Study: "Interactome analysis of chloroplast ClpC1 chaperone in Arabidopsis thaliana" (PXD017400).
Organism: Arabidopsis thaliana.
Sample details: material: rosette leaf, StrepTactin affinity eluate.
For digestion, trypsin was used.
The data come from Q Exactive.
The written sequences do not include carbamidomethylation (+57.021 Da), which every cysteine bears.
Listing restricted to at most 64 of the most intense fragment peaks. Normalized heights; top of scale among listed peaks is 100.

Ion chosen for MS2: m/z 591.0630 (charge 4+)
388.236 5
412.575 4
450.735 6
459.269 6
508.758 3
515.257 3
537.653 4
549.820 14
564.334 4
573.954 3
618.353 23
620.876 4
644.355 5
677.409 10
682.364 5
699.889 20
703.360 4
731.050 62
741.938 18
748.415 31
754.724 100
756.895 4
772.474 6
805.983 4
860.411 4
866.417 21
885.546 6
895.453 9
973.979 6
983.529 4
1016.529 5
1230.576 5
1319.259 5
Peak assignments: y4 (388.236) | y5 (459.269) | y11^2 (549.820) | y12^2 (618.353) | y12^3 (412.575) | y13^2 (699.889) | y14^2 (748.415) | y20^3 (731.050) | y21^3 (754.724) | b7 (703.360) | b8 (866.417) | b16^2 (895.453) | b19^3 (682.364)
Shortlist:
  VAFDRGGYPYHGRIEALAAAAR (probable, 90%)
Modifications: none
Molecular formula: C106H161N33O29
Share of listed intensity explained: 73%
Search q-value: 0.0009
Observed mass: 2360.223 Da